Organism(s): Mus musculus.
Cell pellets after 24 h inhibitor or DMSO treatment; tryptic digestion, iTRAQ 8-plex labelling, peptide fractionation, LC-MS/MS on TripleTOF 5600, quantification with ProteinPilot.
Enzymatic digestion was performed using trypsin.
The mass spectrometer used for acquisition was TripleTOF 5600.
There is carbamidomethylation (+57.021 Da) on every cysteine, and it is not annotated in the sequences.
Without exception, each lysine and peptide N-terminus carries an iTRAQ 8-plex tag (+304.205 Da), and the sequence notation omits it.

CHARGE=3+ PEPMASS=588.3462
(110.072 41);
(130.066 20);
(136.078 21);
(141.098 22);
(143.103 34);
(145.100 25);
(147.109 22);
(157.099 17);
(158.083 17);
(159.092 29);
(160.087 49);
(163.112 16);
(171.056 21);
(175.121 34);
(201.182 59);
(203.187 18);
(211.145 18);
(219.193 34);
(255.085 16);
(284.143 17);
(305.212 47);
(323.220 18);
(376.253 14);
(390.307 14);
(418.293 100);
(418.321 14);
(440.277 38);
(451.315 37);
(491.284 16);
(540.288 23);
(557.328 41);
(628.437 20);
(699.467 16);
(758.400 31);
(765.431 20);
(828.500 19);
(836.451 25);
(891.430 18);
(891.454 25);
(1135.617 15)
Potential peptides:
  LPLAEVAAHPWVR - 0.99
PTMs: only the fixed ones
Theoretical neutral mass: 1762.0197 Da
Explained intensity: 41%
Protein: Aurora kinase B (Aurkb, O70126)
Neutral mass: 1762.017 Da
Stretches of unproven order: P2-L3, A8-H9, P10-V12
Ion assignments:
418.293,b1
305.212,whole tag
110.072,immonium H
557.328,y4
175.121,y1
159.092,immonium W
836.451,y7
540.288,y4-NH3
765.431,y6
628.437,b3
828.500,b5
699.467,b4
1135.617,y10
390.307,a1